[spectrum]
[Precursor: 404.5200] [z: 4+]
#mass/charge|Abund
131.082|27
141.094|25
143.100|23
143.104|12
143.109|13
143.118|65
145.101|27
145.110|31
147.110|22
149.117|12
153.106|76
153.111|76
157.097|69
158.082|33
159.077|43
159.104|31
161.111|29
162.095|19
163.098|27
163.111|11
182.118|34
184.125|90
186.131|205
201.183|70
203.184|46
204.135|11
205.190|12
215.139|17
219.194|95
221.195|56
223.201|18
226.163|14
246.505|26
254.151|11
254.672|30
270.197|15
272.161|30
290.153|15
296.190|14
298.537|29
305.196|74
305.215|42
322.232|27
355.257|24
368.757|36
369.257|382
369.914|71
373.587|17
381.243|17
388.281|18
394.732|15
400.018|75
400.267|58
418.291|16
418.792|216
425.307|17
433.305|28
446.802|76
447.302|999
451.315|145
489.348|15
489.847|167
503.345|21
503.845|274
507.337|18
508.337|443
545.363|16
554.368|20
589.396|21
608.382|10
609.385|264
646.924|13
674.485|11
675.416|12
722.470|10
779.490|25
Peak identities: 451.315 is y1 +K[iTRAQ8plex]; 226.163 is y1^2; 508.337 is y2 +G; 254.672 is y2^2; 609.385 is y3 +T; 305.196 is y3^2; 722.470 is y4 +I; 779.490 is y5 +G; 369.257 is b1^2 +[iTRAQ8plex]-K[iTRAQ8plex]; 418.792 is b2^2 +V; 447.302 is b3^2 +G; 503.845 is b4^2 +I; 554.368 is b5^2 +T; 433.305 is y1-H2O; 296.190 is y3-H2O^2; 381.243 is y5-H2O^2; 545.363 is b5-H2O^2; 400.018 is precursor-H2O^4; 400.267 is precursor-NH3^4; 131.082 is internal-TG-CO; 157.097 is internal-VG; 159.077 is internal-TG; 215.139 is internal-IT; 254.151 is internal-GIT-H2O; 272.161 is internal-GIT; 305.215 is intact tag
Possible identities:
- [iTRAQ8plex]-K[iTRAQ8plex]VGITGK[iTRAQ8plex]	high, 98%
PTMs: an iTRAQ 8-plex tag on the N-terminus, an iTRAQ 8-plex tag on K1 and an iTRAQ 8-plex tag on K7; Molecular formula: C52[13C]21H131N18[15N]3O18; Monoisotopic mass: 1614.0597 Da; Cleavages seen: 6 of 6; Order taken from the database: none

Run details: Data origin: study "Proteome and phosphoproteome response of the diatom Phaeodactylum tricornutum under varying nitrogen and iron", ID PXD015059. The biological source of the sample is Phaeodactylum tricornutum. Conditions of this sample: material: cells; fraction: fraction 1. The instrument in this experiment was LTQ Orbitrap Velos.